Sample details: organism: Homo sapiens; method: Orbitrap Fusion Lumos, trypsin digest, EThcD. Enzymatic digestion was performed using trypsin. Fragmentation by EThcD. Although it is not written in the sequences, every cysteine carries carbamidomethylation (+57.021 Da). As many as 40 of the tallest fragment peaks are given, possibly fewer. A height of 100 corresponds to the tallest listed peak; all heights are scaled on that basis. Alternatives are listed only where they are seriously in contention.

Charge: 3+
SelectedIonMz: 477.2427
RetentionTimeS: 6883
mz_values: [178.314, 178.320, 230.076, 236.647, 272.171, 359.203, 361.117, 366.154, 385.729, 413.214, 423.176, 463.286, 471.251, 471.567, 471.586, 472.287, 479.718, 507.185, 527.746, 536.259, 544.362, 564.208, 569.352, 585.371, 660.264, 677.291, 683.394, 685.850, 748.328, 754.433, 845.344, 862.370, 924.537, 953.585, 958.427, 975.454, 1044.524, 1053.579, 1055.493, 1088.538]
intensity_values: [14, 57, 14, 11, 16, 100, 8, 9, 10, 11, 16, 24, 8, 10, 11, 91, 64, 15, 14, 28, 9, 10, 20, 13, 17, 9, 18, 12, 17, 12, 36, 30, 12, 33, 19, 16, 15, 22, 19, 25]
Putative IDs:
* NDMEGLANLLSPR	0.99
PTMs: none
Explained intensity: 62%
Cleavages seen: 10 of 12
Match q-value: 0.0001
Neutral mass: 1428.706 Da
Explained peaks:
| m/z | ion |
|---|---|
| 359.203 | y3 |
| 472.287 | y4 |
| 845.344 | b8 |
| 862.370 | c8 |
| 1088.538 | c10 |
| 1053.579 | z10 |
| 569.352 | z5 |
| 958.427 | b9 |
| 683.394 | z6 |
| 748.328 | c7 |
| 660.264 | b6 |
| 272.171 | y2 |
| 975.454 | c9 |
| 507.185 | c4 |
| 230.076 | b2 |
| 585.371 | y5 |
| 924.537 | z9 |
| 754.433 | z7 |
| 236.647 | y4++ |
| 385.729 | y7++ |
| 564.208 | c5 |
| 471.567 | precursor-NH3+++ |
| 677.291 | c6 |
| 361.117 | b3 |